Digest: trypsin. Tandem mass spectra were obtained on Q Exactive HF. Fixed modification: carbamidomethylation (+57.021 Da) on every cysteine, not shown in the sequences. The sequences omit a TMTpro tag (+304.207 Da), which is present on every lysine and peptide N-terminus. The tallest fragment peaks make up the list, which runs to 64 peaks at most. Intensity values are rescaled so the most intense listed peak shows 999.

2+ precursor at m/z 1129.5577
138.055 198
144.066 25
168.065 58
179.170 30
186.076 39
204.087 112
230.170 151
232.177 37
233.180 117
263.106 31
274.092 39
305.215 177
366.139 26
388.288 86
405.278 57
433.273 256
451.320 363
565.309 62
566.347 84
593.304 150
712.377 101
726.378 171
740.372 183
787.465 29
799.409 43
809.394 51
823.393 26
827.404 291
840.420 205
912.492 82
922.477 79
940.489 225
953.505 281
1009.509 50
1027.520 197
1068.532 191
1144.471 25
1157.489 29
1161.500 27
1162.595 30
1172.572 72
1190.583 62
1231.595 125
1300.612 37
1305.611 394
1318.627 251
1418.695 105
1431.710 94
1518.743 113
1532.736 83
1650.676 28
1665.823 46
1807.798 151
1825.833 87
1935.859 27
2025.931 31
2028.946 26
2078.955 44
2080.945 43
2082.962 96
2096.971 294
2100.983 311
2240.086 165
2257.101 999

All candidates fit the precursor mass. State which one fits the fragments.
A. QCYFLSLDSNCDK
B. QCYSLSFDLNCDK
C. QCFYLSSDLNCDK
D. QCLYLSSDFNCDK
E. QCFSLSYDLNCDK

QCFSLSYDLNCDK, choice E.

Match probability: 99%
Fragment matches:
451.320	y1
566.347	y2
726.378	y3
840.420	y4
953.505	y5
1068.532	y6
1231.595	y7
1318.627	y8
1431.710	y9
1518.743	y10
1665.823	y11
1825.833	y12
433.273	b1
593.304	b2
740.372	b3
827.404	b4
940.489	b5
1027.520	b6
1190.583	b7
1305.611	b8
1418.695	b9
1532.736	b10
1807.798	b12
823.393	y4-NH3
1300.612	y8-H2O
809.394	b4-H2O
922.477	b5-H2O
1009.509	b6-H2O
1172.572	b7-H2O
405.278	a1
565.309	a2
712.377	a3
799.409	a4
912.492	a5
1162.595	a7
305.215	whole tag